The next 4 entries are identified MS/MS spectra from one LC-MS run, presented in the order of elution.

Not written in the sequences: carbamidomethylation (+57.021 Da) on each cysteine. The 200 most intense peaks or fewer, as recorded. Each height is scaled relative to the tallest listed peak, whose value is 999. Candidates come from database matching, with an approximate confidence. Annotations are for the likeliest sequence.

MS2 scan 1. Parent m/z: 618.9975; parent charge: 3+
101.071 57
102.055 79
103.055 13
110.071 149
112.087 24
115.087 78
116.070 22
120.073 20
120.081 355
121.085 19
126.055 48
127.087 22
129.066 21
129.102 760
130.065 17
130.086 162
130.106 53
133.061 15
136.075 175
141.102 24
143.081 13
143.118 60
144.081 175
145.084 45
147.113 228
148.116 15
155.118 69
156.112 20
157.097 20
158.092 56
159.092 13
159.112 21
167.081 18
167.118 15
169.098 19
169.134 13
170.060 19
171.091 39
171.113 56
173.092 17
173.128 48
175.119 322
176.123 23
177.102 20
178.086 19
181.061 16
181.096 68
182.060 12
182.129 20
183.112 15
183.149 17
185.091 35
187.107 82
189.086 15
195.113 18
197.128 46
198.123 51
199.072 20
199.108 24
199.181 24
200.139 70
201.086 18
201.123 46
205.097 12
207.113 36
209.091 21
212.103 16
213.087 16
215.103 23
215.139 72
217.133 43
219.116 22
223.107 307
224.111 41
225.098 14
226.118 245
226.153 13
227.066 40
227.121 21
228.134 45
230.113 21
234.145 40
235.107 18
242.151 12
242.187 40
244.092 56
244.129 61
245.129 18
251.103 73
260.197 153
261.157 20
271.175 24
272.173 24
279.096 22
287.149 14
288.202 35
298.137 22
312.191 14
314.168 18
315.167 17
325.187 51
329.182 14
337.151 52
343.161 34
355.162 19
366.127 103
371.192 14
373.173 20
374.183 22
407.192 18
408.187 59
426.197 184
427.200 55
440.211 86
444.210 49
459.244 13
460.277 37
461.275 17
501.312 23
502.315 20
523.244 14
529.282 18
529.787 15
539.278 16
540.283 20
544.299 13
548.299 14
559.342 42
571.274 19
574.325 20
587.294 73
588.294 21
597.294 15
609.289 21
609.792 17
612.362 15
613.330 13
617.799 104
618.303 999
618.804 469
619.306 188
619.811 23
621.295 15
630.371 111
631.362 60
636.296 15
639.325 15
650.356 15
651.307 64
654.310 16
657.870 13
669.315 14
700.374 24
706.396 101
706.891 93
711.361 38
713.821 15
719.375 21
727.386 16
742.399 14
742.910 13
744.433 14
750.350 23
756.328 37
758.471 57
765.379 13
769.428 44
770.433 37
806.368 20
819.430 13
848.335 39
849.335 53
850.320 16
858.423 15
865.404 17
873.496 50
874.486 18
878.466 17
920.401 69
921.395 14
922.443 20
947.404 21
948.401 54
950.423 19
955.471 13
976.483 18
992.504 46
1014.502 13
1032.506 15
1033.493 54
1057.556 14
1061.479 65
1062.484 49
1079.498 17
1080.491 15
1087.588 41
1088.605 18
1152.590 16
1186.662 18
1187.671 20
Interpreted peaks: 147.113 y1, 260.197 y2, 460.277 y4, 559.342 y5, 630.371 y6, 758.471 y7, 873.496 y8, 1087.588 y10, 544.299 y10^2, 1186.662 y11, 657.870 y12^2, 706.396 y13^2, 373.173 b3, 444.210 b4, 669.315 b6, 129.102 y1-H2O, 130.086 y1-NH3, 242.187 y2-H2O, 271.175 y5-H2O^2, 612.362 y6-H2O, 227.066 b2-H2O, 355.162 b3-H2O, 178.086 b3-H2O^2, 426.197 b4-H2O, 523.244 b5-H2O, 651.307 b6-H2O, 865.404 b8-H2O, 1079.498 b10-H2O, 102.055 a1, 613.330 p-NH3^3, 242.151 AVA internal, 314.168 VDV internal, 315.167 DKA internal, 325.187 PQV internal, 343.161 QVD internal, 371.192 AVAE internal, 440.211 PQVD internal, 539.278 PQVDV internal, 654.310 PQVDVD internal, 101.071 imm Q, 130.106 y1-H2O+i, 148.116 y1+i, 427.200 b4-H2O+i, 706.891 y13^2+i, 1187.671 y11+i
Sequence: EDKAPQVDVDKAVAELK
Assignment confidence: 99%
Elemental formula: C80H135N21O29
Bond coverage: 12 of 16

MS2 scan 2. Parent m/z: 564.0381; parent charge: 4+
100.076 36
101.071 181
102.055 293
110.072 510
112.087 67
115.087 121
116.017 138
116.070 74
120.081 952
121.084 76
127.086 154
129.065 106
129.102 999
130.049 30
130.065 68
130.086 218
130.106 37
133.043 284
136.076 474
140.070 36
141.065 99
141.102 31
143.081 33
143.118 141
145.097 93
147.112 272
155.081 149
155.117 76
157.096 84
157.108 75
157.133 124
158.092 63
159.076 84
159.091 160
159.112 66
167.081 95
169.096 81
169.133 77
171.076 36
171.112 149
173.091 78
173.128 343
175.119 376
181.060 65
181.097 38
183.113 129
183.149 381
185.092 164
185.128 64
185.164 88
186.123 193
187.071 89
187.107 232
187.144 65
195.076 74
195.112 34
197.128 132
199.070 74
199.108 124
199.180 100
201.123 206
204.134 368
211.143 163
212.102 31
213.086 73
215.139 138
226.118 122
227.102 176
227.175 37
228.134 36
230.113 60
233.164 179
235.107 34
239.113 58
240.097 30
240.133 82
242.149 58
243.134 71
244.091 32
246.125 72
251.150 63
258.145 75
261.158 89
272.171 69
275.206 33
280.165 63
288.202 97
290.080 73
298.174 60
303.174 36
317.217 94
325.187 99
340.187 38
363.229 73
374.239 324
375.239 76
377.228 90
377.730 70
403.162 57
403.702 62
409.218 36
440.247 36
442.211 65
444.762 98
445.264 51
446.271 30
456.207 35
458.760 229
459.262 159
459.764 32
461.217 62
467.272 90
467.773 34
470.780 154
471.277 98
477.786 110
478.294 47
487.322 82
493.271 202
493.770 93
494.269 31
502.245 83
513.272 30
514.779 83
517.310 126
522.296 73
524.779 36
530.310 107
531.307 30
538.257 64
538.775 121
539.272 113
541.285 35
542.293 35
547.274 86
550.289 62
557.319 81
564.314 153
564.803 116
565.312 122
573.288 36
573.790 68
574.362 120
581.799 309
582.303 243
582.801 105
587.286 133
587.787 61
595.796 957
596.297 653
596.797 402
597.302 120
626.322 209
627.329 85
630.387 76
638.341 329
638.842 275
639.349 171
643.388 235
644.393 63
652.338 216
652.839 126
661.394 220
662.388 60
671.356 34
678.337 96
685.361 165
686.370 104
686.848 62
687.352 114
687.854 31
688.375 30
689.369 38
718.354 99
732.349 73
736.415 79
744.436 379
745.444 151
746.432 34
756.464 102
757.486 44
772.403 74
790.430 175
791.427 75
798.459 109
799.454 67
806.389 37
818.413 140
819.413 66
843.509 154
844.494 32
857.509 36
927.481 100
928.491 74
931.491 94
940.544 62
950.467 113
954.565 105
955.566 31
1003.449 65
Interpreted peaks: 147.112 y1, 204.134 y2, 317.217 y3, 159.112 y3^2, 374.239 y4, 487.322 y5, 790.430 y8, 950.467 y9, 377.228 b6^2, 458.760 b7^2, 538.775 b8^2, 595.796 b9^2, 652.338 b10^2, 732.349 b11^2, 129.102 y1-H2O, 130.086 y1-NH3, 186.123 y2-H2O, 187.107 y2-NH3, 587.286 b9-NH3^2, 228.134 GLG internal, 240.133 SIG-H2O internal, 258.145 SIG internal, 403.162 LCE internal, 102.055 imm E, 112.087 imm R-NH3, 120.081 imm F, 133.043 imm C(cam), 136.076 imm Y, 121.084 imm F+i, 375.239 y4+i, 377.730 b6^2+i, 459.262 b7^2+i, 459.764 b7^2+2i, 539.272 b8^2+i, 587.787 b9-NH3^2+i, 596.297 b9^2+i, 596.797 b9^2+2i, 597.302 b9^2+3i, 652.839 b10^2+i, 791.427 y8+i
Sequence: RFPRPVYCNLCESSIGLGK
Assignment confidence: 99%
Elemental formula: C98H157N29O28S2
Bond coverage: 11 of 18

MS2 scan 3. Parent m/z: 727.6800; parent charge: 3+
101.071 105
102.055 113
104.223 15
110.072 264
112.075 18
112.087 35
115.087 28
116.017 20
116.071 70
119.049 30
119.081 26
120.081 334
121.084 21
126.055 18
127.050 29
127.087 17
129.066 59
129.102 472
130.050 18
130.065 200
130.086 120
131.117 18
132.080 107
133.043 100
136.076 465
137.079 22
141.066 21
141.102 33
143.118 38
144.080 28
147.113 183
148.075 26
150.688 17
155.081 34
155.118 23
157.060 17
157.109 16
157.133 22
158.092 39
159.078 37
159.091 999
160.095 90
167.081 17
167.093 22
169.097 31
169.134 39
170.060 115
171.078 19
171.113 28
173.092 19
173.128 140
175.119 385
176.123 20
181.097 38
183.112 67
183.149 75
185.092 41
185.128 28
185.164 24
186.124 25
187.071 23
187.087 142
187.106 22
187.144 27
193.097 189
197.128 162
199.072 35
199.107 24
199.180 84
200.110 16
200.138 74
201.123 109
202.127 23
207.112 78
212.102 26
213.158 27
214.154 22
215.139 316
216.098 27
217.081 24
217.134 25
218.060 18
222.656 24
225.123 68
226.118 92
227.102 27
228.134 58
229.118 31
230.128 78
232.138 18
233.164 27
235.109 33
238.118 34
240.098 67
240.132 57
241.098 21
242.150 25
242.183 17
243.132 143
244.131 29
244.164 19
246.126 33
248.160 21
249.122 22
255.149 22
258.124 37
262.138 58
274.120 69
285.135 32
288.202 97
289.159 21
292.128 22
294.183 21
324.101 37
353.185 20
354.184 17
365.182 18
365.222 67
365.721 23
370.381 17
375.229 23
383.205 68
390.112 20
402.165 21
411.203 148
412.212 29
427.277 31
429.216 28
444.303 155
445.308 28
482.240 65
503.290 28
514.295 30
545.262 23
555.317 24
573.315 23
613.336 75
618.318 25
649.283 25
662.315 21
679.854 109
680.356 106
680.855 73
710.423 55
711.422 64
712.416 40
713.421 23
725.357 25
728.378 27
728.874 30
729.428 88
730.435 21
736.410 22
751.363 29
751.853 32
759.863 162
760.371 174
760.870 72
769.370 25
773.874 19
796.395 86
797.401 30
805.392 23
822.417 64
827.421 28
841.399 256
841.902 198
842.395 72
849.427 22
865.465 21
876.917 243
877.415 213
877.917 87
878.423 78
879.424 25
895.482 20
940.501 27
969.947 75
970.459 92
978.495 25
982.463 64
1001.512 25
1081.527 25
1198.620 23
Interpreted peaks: 175.119 y1, 444.303 y3, 222.656 y3^2, 729.428 y6, 365.222 y6^2, 679.854 y12^2, 759.863 y13^2, 841.399 y14^2, 876.917 y15^2, 969.947 y16^2, 243.132 b2, 429.216 b3, 157.109 y1-H2O, 158.092 y1-NH3, 427.277 y3-NH3, 613.336 y5-NH3, 711.422 y6-H2O, 712.416 y6-NH3, 827.421 y7-NH3, 940.501 y8-NH3, 751.363 y13-NH3^2, 225.123 b2-H2O, 411.203 b3-H2O, 482.240 b4-H2O, 102.055 a1, 215.139 a2, 143.118 VA-CO internal, 171.113 VA internal, 187.071 AD internal, 199.072 SE-H2O internal, 201.123 LD-CO internal, 207.112 AY-CO internal, 214.154 QL-CO internal, 217.081 SE internal, 218.060 CG internal, 229.118 LD internal, 230.128 WA-CO internal, 235.109 AY internal, 242.150 QL internal, 258.124 WA internal, 324.101 YC internal, 101.071 imm Q, 112.087 imm R-NH3, 133.043 imm C(cam), 136.076 imm Y, 159.091 imm W, 137.079 imm Y+i, 160.095 imm W+i, 176.123 y1+i, 202.127 LD-CO internal+i, 365.721 y6^2+i, 445.308 y3+i, 680.356 y12^2+i, 680.855 y12^2+2i, 713.421 y6-NH3+i, 730.435 y6+i, 841.902 y14^2+i, 877.415 y15^2+i, 877.917 y15^2+2i, 878.423 y15^2+3i
Sequence: ELWAYCGSEQLDVADLRR
Assignment confidence: 90%
Elemental formula: C94H145N27O31S
Bond coverage: 8 of 17

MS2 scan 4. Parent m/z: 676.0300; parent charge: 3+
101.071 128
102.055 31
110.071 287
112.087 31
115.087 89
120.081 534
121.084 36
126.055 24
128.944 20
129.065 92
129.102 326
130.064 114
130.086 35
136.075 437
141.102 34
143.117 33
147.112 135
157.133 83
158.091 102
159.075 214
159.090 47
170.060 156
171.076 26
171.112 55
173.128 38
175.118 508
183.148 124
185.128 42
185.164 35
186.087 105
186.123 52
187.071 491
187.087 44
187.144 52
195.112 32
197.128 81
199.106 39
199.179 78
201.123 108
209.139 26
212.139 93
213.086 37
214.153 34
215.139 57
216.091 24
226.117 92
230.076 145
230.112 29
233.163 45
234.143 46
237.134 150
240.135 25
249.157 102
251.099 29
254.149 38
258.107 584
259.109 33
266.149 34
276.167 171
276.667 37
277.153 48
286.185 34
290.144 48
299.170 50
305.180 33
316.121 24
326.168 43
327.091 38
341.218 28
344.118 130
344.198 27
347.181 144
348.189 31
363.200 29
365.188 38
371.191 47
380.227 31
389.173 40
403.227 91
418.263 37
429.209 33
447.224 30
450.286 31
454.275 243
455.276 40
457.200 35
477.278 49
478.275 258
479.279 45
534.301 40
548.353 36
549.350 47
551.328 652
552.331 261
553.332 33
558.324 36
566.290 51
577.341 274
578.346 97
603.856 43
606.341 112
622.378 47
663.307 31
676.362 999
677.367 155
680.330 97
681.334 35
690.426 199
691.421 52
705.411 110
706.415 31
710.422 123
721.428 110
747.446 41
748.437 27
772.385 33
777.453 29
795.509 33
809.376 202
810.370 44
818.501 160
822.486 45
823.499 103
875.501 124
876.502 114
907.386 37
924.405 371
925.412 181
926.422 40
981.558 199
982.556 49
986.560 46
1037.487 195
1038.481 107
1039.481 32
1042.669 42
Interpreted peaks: 175.118 y1, 290.144 y2, 403.227 y3, 566.290 y4, 680.330 y5, 809.376 y6, 924.405 y7, 1037.487 y8, 237.134 b2, 365.188 b3, 478.275 b4, 577.341 b5, 690.426 b6, 747.446 b7, 875.501 b8, 158.091 y1-NH3, 663.307 y5-NH3, 907.386 y7-NH3, 347.181 b3-H2O, 209.139 a2, 549.350 a5, 299.170 LGQ internal, 341.218 VQL internal, 101.071 imm Q, 102.055 imm E, 110.071 imm H, 112.087 imm R-NH3, 136.075 imm Y, 479.279 b4+i, 578.346 b5+i, 681.334 y5+i, 876.502 b8+i, 925.412 y7+i, 926.422 y7+2i
Sequence: HVQLVLGQLIDENYLDR at M+1
Assignment confidence: 90%
Elemental formula: C90H145N25O28
Bond coverage: 15 of 16

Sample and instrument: Sampled organism(s): Homo sapiens. Breast tumor biopsy proteomes were interpreted against reference proteome profiles of primary mammary fibroblasts (quiescent, TGFβ- or IL-1β-treated) and of a breast carcinoma cell line. This dataset holds the reference profile of untreated ZR-75-1 breast cancer cells, cytoplasmic fraction, analysed by label-free shotgun proteomics. Cultured ZR-75-1 cells fractionated into cytoplasmic fraction, proteins digested with trypsin, label-free LC-MS/MS on a Q Exactive; duplicate injections per sample. Experimental condition: strain: ZR-75-1; material: cultured breast cancer cells; health: breast carcinoma cell line; method: label-free LC-MS/MS, Q Exactive. Protein cleavage by trypsin. Fragmented using HCD.